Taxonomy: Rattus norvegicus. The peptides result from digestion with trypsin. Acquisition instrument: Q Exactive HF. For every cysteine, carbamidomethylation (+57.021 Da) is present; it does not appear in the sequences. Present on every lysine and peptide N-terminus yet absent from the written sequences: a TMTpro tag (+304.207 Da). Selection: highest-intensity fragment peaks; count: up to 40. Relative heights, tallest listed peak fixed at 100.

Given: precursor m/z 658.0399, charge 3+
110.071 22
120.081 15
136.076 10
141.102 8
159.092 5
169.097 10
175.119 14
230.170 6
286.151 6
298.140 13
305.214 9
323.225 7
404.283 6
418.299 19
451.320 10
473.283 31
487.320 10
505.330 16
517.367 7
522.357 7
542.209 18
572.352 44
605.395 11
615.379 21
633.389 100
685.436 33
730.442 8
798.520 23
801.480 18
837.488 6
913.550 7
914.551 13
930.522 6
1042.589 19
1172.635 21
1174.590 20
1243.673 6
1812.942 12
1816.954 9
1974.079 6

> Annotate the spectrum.
- 633.389: b3
- 572.352: y5
- 685.436: y6
- 473.283: y4
- 798.520: y7
- 615.379: b3-H2O
- 1174.590: b8
- 418.299: b1
- 1042.589: y9
- 801.480: b5
- 542.209: int. PAEED
- 505.330: b2
- 175.119: y1
- 298.140: int. PAE
- 605.395: a3
- 487.320: b2-H2O
- 169.097: int. PA
- 305.214: tag ion
- 730.442: b4
- 141.102: int. PA-CO
- 913.550: y8
- 930.522: b6
- 286.151: y2-NH3

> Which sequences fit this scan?
  LSQPAEEDLIVGLQR (confidence 0.99)

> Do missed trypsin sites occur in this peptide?
None were missed.

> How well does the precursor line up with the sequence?
The calculated m/z equals 658.0393; accordingly, the error equals +0.9 ppm.